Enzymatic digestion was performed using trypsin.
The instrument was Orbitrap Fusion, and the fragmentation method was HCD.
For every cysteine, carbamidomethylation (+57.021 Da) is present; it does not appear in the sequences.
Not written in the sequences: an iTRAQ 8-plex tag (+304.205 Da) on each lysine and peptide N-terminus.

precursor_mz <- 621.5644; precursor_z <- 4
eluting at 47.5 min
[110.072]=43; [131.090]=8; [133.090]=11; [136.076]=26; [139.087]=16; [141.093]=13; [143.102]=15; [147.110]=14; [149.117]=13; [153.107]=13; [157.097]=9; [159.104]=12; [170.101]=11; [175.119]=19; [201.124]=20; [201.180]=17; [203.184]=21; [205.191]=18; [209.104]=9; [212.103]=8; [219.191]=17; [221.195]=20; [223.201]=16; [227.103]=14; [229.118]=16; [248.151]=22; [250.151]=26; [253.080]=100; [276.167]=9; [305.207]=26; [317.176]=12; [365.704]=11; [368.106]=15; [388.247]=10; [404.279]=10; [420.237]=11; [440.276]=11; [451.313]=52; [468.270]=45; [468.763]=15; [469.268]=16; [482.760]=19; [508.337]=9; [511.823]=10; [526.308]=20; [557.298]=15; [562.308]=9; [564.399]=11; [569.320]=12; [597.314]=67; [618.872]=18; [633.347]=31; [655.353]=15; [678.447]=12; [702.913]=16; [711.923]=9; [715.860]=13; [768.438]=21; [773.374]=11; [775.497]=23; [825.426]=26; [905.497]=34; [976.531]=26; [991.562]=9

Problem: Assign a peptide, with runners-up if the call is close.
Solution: YEIDLDTSEHAHLEHITR
Assignment confidence: 99%

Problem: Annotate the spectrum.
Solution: 110.072: imm(H); 136.076: imm(Y); 175.119: y1; 276.167: y2; 440.276: a1; 468.270: b1; 526.308: y4; 557.298: y9++; 569.320: a2; 597.314: b2; 655.353: y5; 715.860: y12++; 768.438: y6; 773.374: y13++; 825.426: b4; 905.497: y7; 976.531: y8